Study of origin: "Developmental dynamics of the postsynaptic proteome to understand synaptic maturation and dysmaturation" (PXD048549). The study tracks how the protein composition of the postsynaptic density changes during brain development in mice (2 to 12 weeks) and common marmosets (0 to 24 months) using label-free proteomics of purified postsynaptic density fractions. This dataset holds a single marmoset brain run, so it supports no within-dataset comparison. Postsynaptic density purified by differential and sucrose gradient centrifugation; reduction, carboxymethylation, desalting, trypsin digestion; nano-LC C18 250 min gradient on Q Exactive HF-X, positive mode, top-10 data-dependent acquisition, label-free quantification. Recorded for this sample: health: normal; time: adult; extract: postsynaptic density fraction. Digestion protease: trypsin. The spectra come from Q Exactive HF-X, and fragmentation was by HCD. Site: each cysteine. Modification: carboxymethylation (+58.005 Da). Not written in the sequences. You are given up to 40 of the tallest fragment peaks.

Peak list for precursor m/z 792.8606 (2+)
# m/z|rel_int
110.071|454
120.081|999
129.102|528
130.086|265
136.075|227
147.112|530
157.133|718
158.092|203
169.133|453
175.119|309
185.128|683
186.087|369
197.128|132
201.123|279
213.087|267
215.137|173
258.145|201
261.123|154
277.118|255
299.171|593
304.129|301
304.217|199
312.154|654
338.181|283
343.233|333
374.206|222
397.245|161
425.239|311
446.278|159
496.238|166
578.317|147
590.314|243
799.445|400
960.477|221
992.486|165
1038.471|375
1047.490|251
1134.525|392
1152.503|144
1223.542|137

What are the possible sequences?
SSFESSCPQQWIK
Confidence in the match: probable

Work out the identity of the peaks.
120.081 = immonium F; 129.102 = y_1-H2O; 130.086 = y_1-NH3; 147.112 = y_1; 304.129 = b_3-H2O; 446.278 = y_3; 799.445 = y_6; 1047.490 = y_8; 1134.525 = y_9

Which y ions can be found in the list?
y1, y3, y6, y8 and y9.